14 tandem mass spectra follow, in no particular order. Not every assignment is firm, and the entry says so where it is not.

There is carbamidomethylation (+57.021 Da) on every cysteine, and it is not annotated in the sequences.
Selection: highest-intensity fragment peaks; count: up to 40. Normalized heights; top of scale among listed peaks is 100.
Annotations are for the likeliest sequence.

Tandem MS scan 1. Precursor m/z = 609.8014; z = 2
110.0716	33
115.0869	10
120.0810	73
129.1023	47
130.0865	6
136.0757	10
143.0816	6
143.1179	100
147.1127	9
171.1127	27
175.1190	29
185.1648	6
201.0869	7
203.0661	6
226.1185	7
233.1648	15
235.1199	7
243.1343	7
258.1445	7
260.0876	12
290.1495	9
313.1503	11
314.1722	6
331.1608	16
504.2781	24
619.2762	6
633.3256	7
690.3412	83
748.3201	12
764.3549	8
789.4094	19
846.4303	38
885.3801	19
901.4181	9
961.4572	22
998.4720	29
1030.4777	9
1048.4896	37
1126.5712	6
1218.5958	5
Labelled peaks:
175.1190	y(1) +R
504.2781	y(4) +SLE
633.3256	y(5) +E
690.3412	y(6) +G
789.4094	y(7) +V
846.4303	y(8) +G
961.4572	y(9) +N(+0.98)
1048.4896	y(10) +S
171.1127	b(2) +GI
258.1445	b(3) +S
1030.4777	y(10)-18
143.1179	a(2)
1218.5958	precursor
203.0661	internal SN(+0.98)
243.1343	internal LE
260.0876	internal SN(+0.98)G
Match: GISN(+0.98)GVGESLER - 0.99

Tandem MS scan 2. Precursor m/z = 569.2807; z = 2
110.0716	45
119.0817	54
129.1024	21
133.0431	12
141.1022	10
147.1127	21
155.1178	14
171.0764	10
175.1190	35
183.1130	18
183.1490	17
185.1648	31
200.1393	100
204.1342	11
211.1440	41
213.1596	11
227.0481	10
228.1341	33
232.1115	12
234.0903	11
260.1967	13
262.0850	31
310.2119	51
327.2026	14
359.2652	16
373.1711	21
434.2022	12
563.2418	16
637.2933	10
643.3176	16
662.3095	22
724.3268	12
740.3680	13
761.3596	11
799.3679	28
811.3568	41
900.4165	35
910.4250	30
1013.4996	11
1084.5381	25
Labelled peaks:
147.1127	y(1) +K
637.2933	y(5)
724.3268	y(6) +S
811.3568	y(7) +S
910.4250	y(8) +V
228.1341	b(2) +NL
327.2026	b(3) +V
129.1024	y(1)-18
373.1711	y(3)-17
563.2418	y(4)-17
200.1393	a(2)
Match: NLVSSGW(+3.99)QDK - 0.90

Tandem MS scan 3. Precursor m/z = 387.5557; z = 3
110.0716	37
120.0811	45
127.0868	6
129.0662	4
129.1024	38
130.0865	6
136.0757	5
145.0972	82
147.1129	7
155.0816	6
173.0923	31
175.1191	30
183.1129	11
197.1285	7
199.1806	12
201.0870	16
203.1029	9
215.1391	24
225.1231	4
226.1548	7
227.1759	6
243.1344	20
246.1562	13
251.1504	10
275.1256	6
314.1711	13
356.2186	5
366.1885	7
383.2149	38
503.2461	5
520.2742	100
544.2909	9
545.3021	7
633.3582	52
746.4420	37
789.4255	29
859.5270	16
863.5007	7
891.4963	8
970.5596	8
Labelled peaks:
175.1191	y(1) +R
246.1562	y(2) +A
383.2149	y(3) +H
520.2742	y(4) +H
633.3582	y(5) +I
746.4420	y(6) +L
859.5270	y(7) +L
173.0923	b(2) +TA
366.1885	y(3)-17
503.2461	y(4)-17
970.5596	y(8)-18
155.0816	b(2)-18
145.0972	a(2)
199.1806	internal LL-28
201.0870	internal AE
215.1391	internal EL-28
225.1231	internal EL-18
227.1759	internal LL
243.1344	internal EL
251.1504	internal IH
275.1256	internal HH
314.1711	internal AEL
356.2186	internal ELL
110.0716	imm(H)
Match: TAELLIHHAR - 0.99

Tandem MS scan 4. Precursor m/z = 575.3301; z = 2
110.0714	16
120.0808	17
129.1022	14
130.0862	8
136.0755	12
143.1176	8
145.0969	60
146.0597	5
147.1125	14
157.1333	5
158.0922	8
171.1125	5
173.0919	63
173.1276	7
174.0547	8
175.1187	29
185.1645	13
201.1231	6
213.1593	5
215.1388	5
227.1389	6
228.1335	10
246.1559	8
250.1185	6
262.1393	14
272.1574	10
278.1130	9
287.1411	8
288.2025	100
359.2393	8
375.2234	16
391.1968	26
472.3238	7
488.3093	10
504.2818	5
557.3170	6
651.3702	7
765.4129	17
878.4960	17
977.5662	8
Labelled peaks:
147.1125	y(1) +K
262.1393	y(2) +D
375.2234	y(3) +L
488.3093	y(4) +L
651.3702	y(5) +Y
765.4129	y(6) +N
878.4960	y(7) +L
977.5662	y(8) +V
173.0919	b(2) +TA
272.1574	b(3) +V
129.1022	y(1)-18
130.0862	y(1)-17
145.0969	a(2)
143.1176	internal AV-28
171.1125	internal AV
185.1645	internal VL-28
213.1593	internal VL
228.1335	internal LN
250.1185	internal NY-28
278.1130	internal NY
391.1968	internal LNY
504.2818	internal LNYL
136.0755	imm(Y)
Match: TAVLNYLLDK - 0.99

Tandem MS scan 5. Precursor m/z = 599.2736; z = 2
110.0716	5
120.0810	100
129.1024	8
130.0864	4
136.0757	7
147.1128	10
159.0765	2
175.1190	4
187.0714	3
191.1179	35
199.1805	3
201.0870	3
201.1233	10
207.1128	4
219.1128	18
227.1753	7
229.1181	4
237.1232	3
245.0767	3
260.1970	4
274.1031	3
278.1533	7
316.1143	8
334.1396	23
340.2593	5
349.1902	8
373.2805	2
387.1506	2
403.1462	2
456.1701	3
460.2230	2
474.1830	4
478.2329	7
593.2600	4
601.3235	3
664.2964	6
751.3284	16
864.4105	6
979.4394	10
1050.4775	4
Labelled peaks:
147.1128	y(1) +K
278.1533	y(2) +M
349.1902	y(3) +A
478.2329	y(4) +E
593.2600	y(5) +D
664.2964	y(6) +A
751.3284	y(7) +S
864.4105	y(8) +L
979.4394	y(9) +D
1050.4775	y(10) +A
219.1128	b(2) +FA
334.1396	b(3) +D
129.1024	y(1)-18
130.0864	y(1)-17
460.2230	y(4)-18
191.1179	a(2)
159.0765	internal SA
187.0714	internal AD
201.0870	internal EA
201.1233	internal LS
229.1181	internal DL
245.0767	internal DE
274.1031	internal SAD
316.1143	internal ADE
387.1506	internal ADEA
403.1462	internal SADE
120.0810	imm(F)
Match: FADLSADEAMK - 0.99

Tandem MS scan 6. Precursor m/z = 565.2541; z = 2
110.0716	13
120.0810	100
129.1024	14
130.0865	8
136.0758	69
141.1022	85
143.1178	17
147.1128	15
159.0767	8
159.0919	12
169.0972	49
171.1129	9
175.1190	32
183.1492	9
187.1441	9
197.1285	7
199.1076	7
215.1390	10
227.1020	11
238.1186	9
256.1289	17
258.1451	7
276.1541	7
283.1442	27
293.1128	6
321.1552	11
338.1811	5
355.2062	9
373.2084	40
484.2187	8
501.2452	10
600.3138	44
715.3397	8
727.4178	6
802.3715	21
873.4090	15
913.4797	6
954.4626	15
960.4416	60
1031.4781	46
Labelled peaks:
147.1128	y(1) +K
276.1541	y(2) +E
373.2084	y(3) +P
129.1024	y(1)-18
130.0865	y(1)-17
258.1451	y(2)-18
283.1442	a(2)
120.0810	imm(F)
136.0758	imm(Y)
159.0919	imm(W)
Match: FYEMWPEK - 0.55

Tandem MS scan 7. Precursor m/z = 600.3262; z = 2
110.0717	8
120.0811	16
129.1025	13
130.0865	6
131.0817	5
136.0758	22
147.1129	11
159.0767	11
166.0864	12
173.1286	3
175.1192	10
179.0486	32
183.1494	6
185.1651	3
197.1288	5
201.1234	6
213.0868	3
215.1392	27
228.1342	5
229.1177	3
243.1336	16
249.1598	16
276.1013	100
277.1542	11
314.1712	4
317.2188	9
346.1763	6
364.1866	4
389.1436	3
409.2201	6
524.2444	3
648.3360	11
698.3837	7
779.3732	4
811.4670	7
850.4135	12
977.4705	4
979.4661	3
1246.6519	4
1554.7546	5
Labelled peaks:
179.0486	y(1) +C
276.1013	y(2) +P
698.3837	b(6)
811.4670	b(7) +I
Match: KVQNLDILPC - 0.80

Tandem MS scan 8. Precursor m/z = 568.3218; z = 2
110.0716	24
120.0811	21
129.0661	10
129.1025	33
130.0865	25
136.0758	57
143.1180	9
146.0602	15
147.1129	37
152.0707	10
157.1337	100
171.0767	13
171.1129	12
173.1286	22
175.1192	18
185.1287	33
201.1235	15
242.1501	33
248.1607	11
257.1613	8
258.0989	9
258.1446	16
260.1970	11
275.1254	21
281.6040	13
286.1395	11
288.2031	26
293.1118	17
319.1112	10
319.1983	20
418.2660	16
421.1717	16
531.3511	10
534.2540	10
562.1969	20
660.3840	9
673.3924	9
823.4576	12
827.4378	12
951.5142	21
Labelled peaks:
147.1129	y(1) +K
248.1607	y(2) +T
319.1983	y(3) +A
418.2660	y(4) +V
531.3511	y(5) +I
823.4576	y(7) +YE
951.5142	y(9) +GA
185.1287	b(2) +AL
242.1501	b(3) +G
129.1025	y(1)-18
130.0865	y(1)-17
157.1337	a(2)
129.0661	internal GA
143.1180	internal LG-28
171.1129	internal LG
293.1118	internal YE
421.1717	internal GAYE
136.0758	imm(Y)
Match: ALGAYEIVATK - 0.99

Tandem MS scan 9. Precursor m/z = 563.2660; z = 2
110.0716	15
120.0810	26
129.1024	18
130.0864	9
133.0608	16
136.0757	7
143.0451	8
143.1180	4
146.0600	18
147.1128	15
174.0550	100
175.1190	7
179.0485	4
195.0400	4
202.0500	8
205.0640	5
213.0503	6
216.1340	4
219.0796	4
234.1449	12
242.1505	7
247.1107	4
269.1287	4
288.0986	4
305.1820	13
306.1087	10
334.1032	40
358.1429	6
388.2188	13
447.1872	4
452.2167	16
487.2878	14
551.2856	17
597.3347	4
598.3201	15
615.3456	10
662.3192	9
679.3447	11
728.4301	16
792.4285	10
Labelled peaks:
147.1128	y(1) +K
234.1449	y(2) +S
305.1820	y(3) +A
452.2167	y(4) +M(+15.99)
551.2856	y(5) +V
679.3447	y(6) +Q
792.4285	y(7) +L
334.1032	b(2) +DW(+31.99)
447.1872	b(3) +L
129.1024	y(1)-18
130.0864	y(1)-17
216.1340	y(2)-18
388.2188	y(4)-64
487.2878	y(5)-64
615.3456	y(6)-64
662.3192	y(6)-17
728.4301	y(7)-64
306.1087	a(2)
Match: DW(+31.99)LQVM(+15.99)ASK - 0.90

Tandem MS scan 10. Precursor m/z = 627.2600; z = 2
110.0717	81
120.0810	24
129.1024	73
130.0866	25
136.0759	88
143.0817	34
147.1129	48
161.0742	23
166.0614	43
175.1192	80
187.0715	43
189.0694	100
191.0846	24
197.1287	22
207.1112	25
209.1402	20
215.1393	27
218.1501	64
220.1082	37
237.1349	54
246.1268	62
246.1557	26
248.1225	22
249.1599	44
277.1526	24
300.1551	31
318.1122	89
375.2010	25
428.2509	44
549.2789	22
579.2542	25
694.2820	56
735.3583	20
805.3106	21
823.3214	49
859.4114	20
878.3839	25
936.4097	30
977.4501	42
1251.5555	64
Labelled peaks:
147.1129	y(1) +K
218.1501	y(2) +A
579.2542	y(5) +SCN
694.2820	y(6) +N(+0.98)
823.3214	y(7) +E
936.4097	y(8) +L
189.0694	b(2) +MG
318.1122	b(3) +E
129.1024	y(1)-18
130.0866	y(1)-17
805.3106	y(7)-18
161.0742	a(2)
300.1551	internal GEL
Match: MGELEN(+0.98)SCNAK - 0.90 / MGELENSCN(+0.98)AK - 0.10
Same sequence; the site is what is uncertain.

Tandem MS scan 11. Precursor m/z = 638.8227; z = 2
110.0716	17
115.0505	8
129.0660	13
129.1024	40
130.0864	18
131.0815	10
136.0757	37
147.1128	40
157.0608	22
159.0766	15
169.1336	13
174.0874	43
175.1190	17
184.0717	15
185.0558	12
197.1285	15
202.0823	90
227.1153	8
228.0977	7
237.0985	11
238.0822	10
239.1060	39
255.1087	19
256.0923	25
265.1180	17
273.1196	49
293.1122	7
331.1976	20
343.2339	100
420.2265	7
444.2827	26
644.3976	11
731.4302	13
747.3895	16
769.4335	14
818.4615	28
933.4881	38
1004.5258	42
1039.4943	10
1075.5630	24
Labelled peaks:
147.1128	y(1) +K
343.2339	y(3) +PV
444.2827	y(4) +T
644.3976	y(6) +SL
731.4302	y(7) +S
818.4615	y(8) +S
933.4881	y(9) +D
1004.5258	y(10) +A
1075.5630	y(11) +A
202.0823	b(2) +NS
273.1196	b(3) +A
129.1024	y(1)-18
130.0864	y(1)-17
184.0717	b(2)-18
185.0558	b(2)-17
255.1087	b(3)-18
256.0923	b(3)-17
174.0874	a(2)
131.0815	internal SA-28
159.0766	internal SA
169.1336	internal PV-28
197.1285	internal PV
Match: NSAADSSSLTPVK - 0.99

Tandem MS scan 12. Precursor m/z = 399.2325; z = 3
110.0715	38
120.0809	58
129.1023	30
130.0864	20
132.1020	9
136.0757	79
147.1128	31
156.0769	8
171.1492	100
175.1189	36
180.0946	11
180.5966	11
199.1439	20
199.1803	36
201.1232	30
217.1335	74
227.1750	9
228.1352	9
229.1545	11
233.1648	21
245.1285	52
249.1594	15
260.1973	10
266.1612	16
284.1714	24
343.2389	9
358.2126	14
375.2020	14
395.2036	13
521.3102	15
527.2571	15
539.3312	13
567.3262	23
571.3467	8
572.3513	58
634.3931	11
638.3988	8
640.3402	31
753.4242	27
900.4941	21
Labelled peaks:
147.1128	y(1) +K
284.1714	y(2) +H
527.2571	y(4) +NE
640.3402	y(5) +L
753.4242	y(6) +I
900.4941	y(7) +F
199.1439	b(2) +VV
129.1023	y(1)-18
130.0864	y(1)-17
266.1612	y(2)-18
395.2036	y(3)-18
171.1492	a(2)
358.2126	internal PFI
110.0715	imm(H)
120.0809	imm(F)
Match: VVPFILNEHK - 0.85

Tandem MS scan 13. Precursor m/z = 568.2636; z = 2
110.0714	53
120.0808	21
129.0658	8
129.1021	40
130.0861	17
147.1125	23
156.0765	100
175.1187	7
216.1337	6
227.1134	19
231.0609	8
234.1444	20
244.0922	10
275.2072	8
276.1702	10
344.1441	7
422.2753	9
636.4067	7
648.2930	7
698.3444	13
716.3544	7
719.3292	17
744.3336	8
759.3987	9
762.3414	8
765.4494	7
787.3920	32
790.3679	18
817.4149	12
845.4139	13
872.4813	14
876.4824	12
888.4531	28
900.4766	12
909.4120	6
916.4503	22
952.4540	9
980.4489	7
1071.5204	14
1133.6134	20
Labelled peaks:
156.0765	y(1) +H
227.1134	y(2) +A
762.3414	b(6)
909.4120	b(7) +F
980.4489	b(8) +A
698.3444	b(6)-64
744.3336	b(6)-18
845.4139	b(7)-64
916.4503	b(8)-64
952.4540	a(8)
110.0714	imm(H)
120.0808	imm(F)
Match: M(+15.99)REEVTFAH - 0.60

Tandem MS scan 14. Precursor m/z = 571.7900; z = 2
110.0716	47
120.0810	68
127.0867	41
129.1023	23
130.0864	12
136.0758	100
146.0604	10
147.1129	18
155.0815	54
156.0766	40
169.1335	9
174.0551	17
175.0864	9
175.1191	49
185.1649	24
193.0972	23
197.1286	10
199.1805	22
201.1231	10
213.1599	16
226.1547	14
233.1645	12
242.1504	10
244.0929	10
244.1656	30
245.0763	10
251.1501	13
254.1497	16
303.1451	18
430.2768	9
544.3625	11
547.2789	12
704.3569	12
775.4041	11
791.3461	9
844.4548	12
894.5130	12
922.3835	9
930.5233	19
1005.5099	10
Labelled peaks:
156.0766	y(1) +H
303.1451	y(2) +F
155.0815	b(2) +GP
254.1497	b(3) +V
127.0867	a(2)
226.1547	a(3)
110.0716	imm(H)
120.0810	imm(F)
Match: GPVMVDQLFH - 0.25 / GALDGPANMAPK with an M+1 precursor - 0.05
The evidence is split between these peptides.

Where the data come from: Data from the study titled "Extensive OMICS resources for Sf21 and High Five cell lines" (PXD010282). Organisms in this study: Spodoptera frugiperda and Trichoplusia ni. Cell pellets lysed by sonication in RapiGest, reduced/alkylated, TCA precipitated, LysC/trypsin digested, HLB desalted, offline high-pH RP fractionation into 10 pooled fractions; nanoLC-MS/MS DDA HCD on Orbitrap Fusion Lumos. enzyme=trypsin. Fragments with a clear isotope pattern were recalculated as singly charged ions.